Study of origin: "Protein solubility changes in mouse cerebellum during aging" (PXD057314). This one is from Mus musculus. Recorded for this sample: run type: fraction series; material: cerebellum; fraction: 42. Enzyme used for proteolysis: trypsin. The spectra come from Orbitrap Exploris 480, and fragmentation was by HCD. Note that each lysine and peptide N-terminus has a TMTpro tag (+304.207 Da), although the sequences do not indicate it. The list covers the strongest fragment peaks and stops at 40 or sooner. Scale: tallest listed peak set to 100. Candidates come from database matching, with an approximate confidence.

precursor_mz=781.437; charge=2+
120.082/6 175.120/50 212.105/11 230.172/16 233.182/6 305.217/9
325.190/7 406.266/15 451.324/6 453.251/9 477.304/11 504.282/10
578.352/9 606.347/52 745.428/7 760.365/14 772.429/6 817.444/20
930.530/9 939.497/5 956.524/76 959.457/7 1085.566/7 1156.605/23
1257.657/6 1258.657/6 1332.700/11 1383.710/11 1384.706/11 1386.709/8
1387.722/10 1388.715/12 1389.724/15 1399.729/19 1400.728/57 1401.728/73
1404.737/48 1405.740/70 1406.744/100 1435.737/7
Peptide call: TAEPNLQSLER (very strong, 99%)
Theoretical neutral mass: 1560.8432 Da | Share of listed intensity explained: 38% | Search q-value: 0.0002 | Protein match: Protein tweety homolog 3 (Ttyh3, Q6P5F7) | Neutral mass: 1560.859 Da | Stretches of unproven order: P4-N5, S8-E10
Ions assigned: 175.120 is y1 | 305.217 is whole tag | 325.190 is int PNL | 406.266 is b1 | 453.251 is int PNLQ | 477.304 is b2 | 504.282 is y4 | 578.352 is a3 | 606.347 is b3 | 745.428 is y6 | 772.429 is precursor-H2O++ | 817.444 is b5 | 930.530 is b6 | 939.497 is y8-NH3 | 956.524 is y8 | 1085.566 is y9 | 1156.605 is y10